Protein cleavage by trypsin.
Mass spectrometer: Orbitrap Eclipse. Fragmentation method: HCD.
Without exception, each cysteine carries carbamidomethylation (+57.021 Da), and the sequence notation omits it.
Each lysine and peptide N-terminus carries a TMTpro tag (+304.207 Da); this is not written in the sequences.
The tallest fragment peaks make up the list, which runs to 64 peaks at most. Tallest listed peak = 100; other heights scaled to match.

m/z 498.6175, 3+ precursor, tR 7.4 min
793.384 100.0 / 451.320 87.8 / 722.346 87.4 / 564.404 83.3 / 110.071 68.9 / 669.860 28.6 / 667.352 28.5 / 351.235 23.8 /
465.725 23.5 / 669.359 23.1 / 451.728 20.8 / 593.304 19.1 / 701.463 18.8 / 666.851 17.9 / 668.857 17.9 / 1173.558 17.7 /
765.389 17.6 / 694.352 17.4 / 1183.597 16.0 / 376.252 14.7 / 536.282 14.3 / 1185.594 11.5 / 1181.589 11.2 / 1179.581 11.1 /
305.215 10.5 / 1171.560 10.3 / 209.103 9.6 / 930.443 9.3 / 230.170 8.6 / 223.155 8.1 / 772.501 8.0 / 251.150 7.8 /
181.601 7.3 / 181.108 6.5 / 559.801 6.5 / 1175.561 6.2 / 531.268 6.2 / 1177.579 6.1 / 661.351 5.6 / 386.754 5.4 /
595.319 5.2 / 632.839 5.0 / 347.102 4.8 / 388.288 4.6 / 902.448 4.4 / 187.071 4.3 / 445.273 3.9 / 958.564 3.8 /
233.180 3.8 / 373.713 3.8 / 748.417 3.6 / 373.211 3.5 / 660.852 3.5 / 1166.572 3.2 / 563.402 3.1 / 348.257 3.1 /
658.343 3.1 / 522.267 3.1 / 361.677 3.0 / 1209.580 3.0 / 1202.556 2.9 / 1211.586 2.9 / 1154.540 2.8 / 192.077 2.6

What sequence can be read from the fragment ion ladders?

Given a precursor m/z of 498.6175 and a charge of 3+, the neutral mass equals 1492.831 Da.

We read the y series from the C-terminus, starting from water plus a proton (19.018):
y1 451.320: +432.302 = K(+304.21)
y2 564.404: +113.084 = L/I
y3 701.463: +137.059 = H
y4 772.501: +71.038 = A
y ion 958.564: +186.063 = a gap that may be W, or A + D, or E + G (this step gives no order)
Step from the final y ion to the whole peptide (MH+): 535.27 = a gap that may be A + C(+57.02), after taking off the terminal +304.21 (this step gives no order)

b ions, from the N-terminus, starting at a proton (1.007):
b1 376.252: +375.245 = A with the terminal +304.21
b2 536.282: +160.030 = C(+57.02)
b3 593.304: +57.022 = G
b4 722.346: +129.042 = E
b5 793.384: +71.038 = A
b6 930.443: +137.059 = H
The gap from the last b ion to the whole peptide (MH+, less water) is 545.38, which corresponds to a gap that may be K(+304.21) + L/I (this step gives no order)

The peptide that matches is ACGEAHLK, with a calculated mass of 1492.832 Da. Telling L from I takes more than these masses.

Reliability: 0.99
Annotated peaks:
793.38	b5
451.32	y1
722.35	b4
564.40	y2
110.07	immonium H
351.24	y3++
465.73	b6++
593.30	b3
701.46	y3
765.39	a5
694.35	a4
376.25	b1
536.28	b2
305.22	cleaved tag
209.10	AH internal
930.44	b6
223.16	HL-CO internal
772.50	y4
251.15	HL internal
181.11	AH-CO internal
559.80	y7++
386.75	y4++
347.10	CGE internal
902.45	a6
187.07	GE internal
958.56	y6
348.26	a1
522.27	b7++